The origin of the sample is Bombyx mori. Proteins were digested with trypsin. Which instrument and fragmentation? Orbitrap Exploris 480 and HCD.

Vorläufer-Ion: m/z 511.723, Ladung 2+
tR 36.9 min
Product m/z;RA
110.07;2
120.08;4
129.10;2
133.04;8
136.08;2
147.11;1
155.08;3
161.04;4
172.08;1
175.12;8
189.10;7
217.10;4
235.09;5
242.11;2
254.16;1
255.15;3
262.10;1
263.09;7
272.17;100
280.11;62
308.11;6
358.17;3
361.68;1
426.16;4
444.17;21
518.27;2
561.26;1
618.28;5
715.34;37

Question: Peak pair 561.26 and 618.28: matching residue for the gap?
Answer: The distance between the peaks is 57.02, which fits the residue mass of glycine (G), 57.02.

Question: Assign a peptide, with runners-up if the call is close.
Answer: C[Carbamidomethyl]FPGSSDPR, 99%

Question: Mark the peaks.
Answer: [(120.08, "Imm-F"), (133.04, "a1"), (155.08, "internal-PG"), (175.12, "y1"), (242.11, "internal-PGS"), (254.16, "y2-H2O"), (255.15, "y2-NH3"), (272.17, "y2"), (280.11, "a2"), (308.11, "b2"), (358.17, "y7^2"), (444.17, "b4-H2O"), (561.26, "y5"), (618.28, "y6"), (715.34, "y7")]